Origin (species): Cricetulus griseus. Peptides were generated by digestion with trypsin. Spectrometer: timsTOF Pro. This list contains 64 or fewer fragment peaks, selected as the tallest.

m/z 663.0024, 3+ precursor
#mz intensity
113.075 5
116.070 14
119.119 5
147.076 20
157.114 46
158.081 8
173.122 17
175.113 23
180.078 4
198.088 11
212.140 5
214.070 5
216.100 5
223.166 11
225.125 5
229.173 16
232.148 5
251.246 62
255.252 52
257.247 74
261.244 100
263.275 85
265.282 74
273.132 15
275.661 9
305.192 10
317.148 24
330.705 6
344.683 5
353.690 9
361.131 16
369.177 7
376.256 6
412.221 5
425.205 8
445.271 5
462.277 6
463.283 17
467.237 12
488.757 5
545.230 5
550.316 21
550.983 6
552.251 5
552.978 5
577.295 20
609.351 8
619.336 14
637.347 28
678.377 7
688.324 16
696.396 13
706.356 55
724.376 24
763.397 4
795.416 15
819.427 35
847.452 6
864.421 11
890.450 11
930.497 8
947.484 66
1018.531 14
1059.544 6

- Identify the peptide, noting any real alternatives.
  * (+304.21)-ASSSSASSAGALESSLDR: 0.99

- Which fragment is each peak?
  y9 = 947.484 | b5-H2O = 706.356 | y7 = 819.427 | b4 = 637.347 | ASSA internal = 317.148 | b5 = 724.376 | b3 = 550.316 | y5 = 577.295 | b2 = 463.283 | y6-H2O = 688.324 | b6 = 795.416 | b4-H2O = 619.336 | y10 = 1018.531 | SAG-H2O internal = 198.088 | y8 = 890.450 | b7-H2O = 864.421 | a4 = 609.351 | b1 = 376.256 | SAG internal = 216.100 | b2-H2O = 445.271

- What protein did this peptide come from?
  Regulation of nuclear pre-mRNA domain-containing protein 2 (A0A8C2MSB4), residues 12 to 29; the same sequence is also encoded elsewhere (other genes: 3).

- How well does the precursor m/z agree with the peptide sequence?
  m/z calculated: 663.0015. Resulting error: +1.4 ppm.

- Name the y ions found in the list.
  y5, y7, y8, y9 and y10.

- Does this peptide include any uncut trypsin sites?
  None were missed.